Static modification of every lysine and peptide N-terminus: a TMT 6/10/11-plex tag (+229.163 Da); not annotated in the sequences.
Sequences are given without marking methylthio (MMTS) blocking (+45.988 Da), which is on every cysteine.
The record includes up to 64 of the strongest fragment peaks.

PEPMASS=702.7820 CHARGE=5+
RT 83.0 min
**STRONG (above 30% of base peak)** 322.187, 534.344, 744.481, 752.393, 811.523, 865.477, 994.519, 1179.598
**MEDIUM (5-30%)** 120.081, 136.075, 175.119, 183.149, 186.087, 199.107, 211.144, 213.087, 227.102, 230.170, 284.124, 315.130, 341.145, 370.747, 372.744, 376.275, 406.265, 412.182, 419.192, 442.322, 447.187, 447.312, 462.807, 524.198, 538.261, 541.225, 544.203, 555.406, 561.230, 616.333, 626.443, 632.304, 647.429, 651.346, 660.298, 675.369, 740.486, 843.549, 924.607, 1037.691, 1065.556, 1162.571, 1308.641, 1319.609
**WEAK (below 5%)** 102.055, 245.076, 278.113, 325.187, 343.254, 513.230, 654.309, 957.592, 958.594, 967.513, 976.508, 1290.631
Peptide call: LVIANALIEDEGEYVFTPDAYNVPLSAK - high, 99%
Theoretical neutral mass: 3508.8747 Da | Precursor mass error: -0.3 ppm | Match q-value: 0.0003 | Observed mass: 3508.874 Da
Matched peaks: y5 at 744.481; y3 at 534.344; b6 at 811.523; b7 at 924.607; b5 at 740.486; y1 at 376.275; int. PDA at 284.124; y2 at 447.312; Y immonium at 136.075; b4 at 626.443; tag ion at 230.170; b3 at 555.406; y4 at 647.429; int. PDAYN at 561.230; int. PDAYNV at 660.298; F immonium at 120.081; b2 at 442.322; y5^2 at 372.744; b8 at 1037.691; int. PDAY at 447.187; y6 at 843.549; E immonium at 102.055; y7 at 957.592; b1 at 343.254

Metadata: The sample was taken from Mus musculus. Sample conditions: strain: C57BL/6J; material: quadriceps muscle; extract: TiO2 phosphopeptide enrichment (acetyl-lysine flow-through); sex: female; mixed groups: young, aged, aged + Corylin, pooled reference. Proteins were subjected to digestion with trypsin. Acquisition was done on Orbitrap Fusion Lumos.